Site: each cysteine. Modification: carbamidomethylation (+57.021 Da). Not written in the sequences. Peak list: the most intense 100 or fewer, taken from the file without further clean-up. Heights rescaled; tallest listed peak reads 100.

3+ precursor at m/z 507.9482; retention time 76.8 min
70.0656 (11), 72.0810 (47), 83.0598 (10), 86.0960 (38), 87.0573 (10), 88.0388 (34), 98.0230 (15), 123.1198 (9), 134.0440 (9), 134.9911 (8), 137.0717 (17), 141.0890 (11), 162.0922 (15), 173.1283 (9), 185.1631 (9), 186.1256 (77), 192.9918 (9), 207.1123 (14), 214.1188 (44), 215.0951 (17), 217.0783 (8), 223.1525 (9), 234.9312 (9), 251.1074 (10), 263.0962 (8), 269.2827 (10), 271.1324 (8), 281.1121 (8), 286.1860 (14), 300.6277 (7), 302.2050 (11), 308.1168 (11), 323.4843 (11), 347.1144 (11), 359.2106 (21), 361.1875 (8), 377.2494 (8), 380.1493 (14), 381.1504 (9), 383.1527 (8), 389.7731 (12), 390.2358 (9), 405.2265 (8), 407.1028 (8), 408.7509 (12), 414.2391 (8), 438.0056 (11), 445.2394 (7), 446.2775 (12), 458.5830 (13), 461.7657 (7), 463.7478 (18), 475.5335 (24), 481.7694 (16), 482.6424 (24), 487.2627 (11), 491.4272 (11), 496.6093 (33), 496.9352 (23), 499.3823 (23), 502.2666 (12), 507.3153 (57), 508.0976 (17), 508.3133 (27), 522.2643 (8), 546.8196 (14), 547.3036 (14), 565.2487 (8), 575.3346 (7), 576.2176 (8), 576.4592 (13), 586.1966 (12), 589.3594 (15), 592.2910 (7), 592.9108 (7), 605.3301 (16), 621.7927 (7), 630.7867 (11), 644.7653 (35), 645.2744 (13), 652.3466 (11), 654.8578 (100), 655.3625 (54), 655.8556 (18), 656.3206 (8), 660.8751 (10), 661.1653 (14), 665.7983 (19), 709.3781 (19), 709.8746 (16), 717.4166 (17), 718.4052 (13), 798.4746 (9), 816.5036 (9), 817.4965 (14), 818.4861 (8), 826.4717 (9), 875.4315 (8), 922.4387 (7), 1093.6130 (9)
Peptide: NVTDYIVDIVSKR
Confidence: secure, 99%
PTMs: none
Formula: C67H112N18O22
Precursor mass error: +1.9 ppm
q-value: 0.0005
Protein match: Pyrophosphate--fructose 6-phosphate 1-phosphotransferase subunit beta (PFP-BETA, W9RHD5)
Location: 307-319
Measured neutral mass: 1520.823 Da
Order not shown by the fragments: N1-V2, T3-D4, Y5-I6, D8-V10, S11-R13
Peak identities:
Imm-V 72.08
Imm-L/I 86.10
Imm-D 88.04
a2 186.13
b2 214.12
y2-NH3 286.19
y6 2+ 359.21
y3 390.24
y7 2+ 408.75
p-NH3 3+ 502.27
y9 2+ 546.82
b5-NH3 576.22
y11 2+ 654.86
y11 2+ isotope 655.36
y6 717.42
y7-H2O 798.47
y7 816.50

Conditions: organism=Morus alba. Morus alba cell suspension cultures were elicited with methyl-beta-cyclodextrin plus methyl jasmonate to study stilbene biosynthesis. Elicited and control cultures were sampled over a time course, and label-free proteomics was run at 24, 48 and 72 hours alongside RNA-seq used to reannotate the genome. Protein cleavage by trypsin. Instrument and fragmentation method: 6550 iFunnel Q-TOF LC/MS, CID.